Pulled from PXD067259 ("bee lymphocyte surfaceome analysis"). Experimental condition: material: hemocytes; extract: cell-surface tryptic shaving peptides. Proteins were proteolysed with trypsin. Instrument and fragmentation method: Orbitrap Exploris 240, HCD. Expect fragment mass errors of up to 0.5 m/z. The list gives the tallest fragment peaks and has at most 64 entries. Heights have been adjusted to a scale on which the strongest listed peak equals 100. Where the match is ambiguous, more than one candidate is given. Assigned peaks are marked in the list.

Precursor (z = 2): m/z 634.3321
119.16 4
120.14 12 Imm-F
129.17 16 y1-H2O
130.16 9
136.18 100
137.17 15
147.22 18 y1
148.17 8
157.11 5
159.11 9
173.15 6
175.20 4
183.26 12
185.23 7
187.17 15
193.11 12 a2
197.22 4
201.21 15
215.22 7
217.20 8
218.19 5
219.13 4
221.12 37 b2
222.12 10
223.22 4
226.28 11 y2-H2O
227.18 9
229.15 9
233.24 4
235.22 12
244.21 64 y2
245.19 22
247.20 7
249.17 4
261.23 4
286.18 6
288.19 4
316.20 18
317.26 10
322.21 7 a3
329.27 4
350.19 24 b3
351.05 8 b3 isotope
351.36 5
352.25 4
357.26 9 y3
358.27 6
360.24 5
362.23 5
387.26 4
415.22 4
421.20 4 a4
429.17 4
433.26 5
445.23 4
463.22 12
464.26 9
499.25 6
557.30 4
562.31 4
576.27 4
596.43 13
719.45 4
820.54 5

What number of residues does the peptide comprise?
The peptide has 11 residues.

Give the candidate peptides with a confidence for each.
YGEVTDVFIPK, very high

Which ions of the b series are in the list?
b2 and b3.